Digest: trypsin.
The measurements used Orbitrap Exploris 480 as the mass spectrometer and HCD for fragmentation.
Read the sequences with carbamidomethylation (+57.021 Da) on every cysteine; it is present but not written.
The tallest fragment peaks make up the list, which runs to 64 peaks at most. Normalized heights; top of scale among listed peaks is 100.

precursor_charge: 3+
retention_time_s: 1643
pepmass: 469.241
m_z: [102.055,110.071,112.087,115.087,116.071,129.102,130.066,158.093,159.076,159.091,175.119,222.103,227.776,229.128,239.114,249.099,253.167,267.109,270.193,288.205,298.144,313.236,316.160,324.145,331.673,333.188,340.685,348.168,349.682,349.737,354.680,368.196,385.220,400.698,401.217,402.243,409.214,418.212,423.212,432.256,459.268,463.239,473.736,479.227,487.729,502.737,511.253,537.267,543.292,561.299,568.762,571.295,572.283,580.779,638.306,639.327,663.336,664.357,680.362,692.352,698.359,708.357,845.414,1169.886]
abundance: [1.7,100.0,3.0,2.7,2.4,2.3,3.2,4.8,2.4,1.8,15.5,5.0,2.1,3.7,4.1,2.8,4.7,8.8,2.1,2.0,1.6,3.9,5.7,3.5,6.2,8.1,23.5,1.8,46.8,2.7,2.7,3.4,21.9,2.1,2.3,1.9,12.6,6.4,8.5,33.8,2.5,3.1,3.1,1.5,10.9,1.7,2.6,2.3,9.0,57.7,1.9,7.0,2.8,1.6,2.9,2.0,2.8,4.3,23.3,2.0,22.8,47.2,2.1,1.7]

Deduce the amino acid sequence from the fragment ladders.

For the precursor at m/z 469.241 in charge state 3+, the neutral mass is 1404.701 Da.

Starting from water plus a proton (19.018), the y series reads from the C-terminus:
y1 175.119: +156.101 = R
y3 333.188: +158.069 = a gap that could be A + S, or G + T
y4 432.256: +99.068 = V
y5 561.299: +129.043 = E
y6 698.359: +137.060 = H
Gap from the last y ion to MH+: 707.35 = unidentified residues

b series, reading in from the N-terminus, initial value a proton (1.007):
b2 270.193: +269.186 = a gap that could be L/I + R
b3 385.220: +115.027 = D
b4 571.295: +186.075 = W
b5 708.357: +137.062 = H
b6 845.414: +137.057 = H

What the steps support is <269.186>DWHHEV<158.069>R; they leave the rest open.

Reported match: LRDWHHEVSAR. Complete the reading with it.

The gap of 269.186 is LR, calculated 269.185.
The gap of 158.069 is SA, calculated 158.069.
Total: 1404.701 Da calculated, 1404.701 Da from the precursor.

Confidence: very high
Annotated peaks: 102.055 imm. E; 110.071 imm. H; 112.087 imm. R-17; 158.093 y1-17; 159.076 SA internal; 159.091 imm. W; 175.119 y1; 229.128 y2-17; 239.114 HE-28 internal; 249.099 HE-18 internal; 253.167 b2-17; 267.109 HE internal; 270.193 b2; 316.160 y3-17; 324.145 WH internal; 333.188 y3; 349.682 y6^2; 354.680 b5^2; 368.196 b3-17; 385.220 b3; 418.212 y7^2; 423.212 b6^2; 432.256 y4; 463.239 prec-18^3; 487.729 b7^2; 502.737 y8-17^2; 511.253 y8^2; 537.267 b8^2; 543.292 y5-18; 561.299 y5; 568.762 y9^2; 571.295 b4; 580.779 b9^2; 638.306 y10-17^2; 680.362 a5; 698.359 y6; 708.357 b5; 845.414 b6